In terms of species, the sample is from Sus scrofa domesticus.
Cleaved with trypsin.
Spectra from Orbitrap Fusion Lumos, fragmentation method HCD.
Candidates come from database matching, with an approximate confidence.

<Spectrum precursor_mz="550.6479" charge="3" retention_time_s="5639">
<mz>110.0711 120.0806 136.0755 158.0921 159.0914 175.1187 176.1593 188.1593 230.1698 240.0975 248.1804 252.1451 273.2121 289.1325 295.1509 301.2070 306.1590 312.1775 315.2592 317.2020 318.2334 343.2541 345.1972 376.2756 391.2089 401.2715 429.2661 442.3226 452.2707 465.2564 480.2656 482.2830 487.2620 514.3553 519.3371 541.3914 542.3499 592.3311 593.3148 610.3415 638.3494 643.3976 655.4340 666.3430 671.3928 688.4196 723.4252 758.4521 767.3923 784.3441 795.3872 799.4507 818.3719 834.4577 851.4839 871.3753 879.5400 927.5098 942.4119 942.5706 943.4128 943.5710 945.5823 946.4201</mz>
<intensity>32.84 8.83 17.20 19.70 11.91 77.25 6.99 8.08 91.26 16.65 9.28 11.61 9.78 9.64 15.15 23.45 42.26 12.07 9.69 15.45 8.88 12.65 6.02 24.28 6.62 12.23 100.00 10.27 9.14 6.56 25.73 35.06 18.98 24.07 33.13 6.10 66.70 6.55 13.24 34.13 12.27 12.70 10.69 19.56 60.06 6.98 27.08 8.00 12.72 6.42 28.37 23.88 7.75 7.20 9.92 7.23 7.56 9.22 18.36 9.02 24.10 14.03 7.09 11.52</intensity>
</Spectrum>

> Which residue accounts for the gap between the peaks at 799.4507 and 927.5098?
The difference is 128.0591, which corresponds to glutamine (Q), residue mass 128.0586.

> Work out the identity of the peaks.
175.1187 = y1 | 312.1775 = y2 | 482.2830 = y4 | 610.3415 = y5 | 723.4252 = y6 | 851.4839 = y7 | 301.2070 = b1 | 429.2661 = b2 | 542.3499 = b3 | 671.3928 = b4 | 799.4507 = b5 | 927.5098 = b6 | 158.0921 = y1-NH3 | 295.1509 = y2-NH3 | 465.2564 = y4-NH3 | 593.3148 = y5-NH3 | 834.4577 = y7-NH3 | 273.2121 = a1 | 401.2715 = a2 | 514.3553 = a3 | 643.3976 = a4 | 110.0711 = immonium H | 230.1698 = whole tag

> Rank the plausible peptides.
#1 (tmt)-AQLEQQLQGLHR (confidence 0.99)